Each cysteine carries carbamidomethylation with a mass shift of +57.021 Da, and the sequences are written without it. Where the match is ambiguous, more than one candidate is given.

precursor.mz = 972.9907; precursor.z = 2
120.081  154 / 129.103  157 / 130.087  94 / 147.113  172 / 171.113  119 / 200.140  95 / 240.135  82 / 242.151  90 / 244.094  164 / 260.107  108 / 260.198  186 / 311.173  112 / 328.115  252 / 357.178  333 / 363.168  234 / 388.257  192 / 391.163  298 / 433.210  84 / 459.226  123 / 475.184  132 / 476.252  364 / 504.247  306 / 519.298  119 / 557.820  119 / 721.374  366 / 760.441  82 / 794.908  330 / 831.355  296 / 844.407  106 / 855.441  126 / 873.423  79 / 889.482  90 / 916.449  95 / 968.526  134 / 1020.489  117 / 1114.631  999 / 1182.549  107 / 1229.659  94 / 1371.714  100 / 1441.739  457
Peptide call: IGADFPDDPKEQLMGAIK, 0.99
Monoisotopic mass: 1943.9663 Da
Error: +0.3 ppm
Precursor neutral mass: 1943.967 Da
Residues whose order the peaks leave open: P6-D7, P9-K10, Q12-L13, G15-A16
Peak identities: 120.081 -> imm F, 129.103 -> y1-H2O, 130.087 -> y1-NH3, 147.113 -> y1, 171.113 -> b2, 242.151 -> b3, 244.094 -> int GAD, 260.107 -> int MGA, 260.198 -> y2, 328.115 -> int PDD, 357.178 -> b4, 388.257 -> y4, 391.163 -> int GADF, 475.184 -> int DFPD, 476.252 -> a5, 504.247 -> b5, 519.298 -> y5, 557.820 -> y10 2+, 721.374 -> y13 2+, 760.441 -> y7, 794.908 -> y14 2+, 831.355 -> b8, 889.482 -> y8, 916.449 -> y17 2+, 1114.631 -> y10, 1229.659 -> y11, 1441.739 -> y13

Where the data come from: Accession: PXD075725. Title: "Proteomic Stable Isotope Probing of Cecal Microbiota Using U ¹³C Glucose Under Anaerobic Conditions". Sample conditions: organism: mouse cecal microbiota; treatment: 100% U-13C glucose labelling; medium: deoxygenated M9 medium with 0.3 g/L sodium thioglycolate; setting: anaerobic incubation. Enzyme: trypsin. MS instrument: Orbitrap Fusion Lumos | fragmentation: HCD.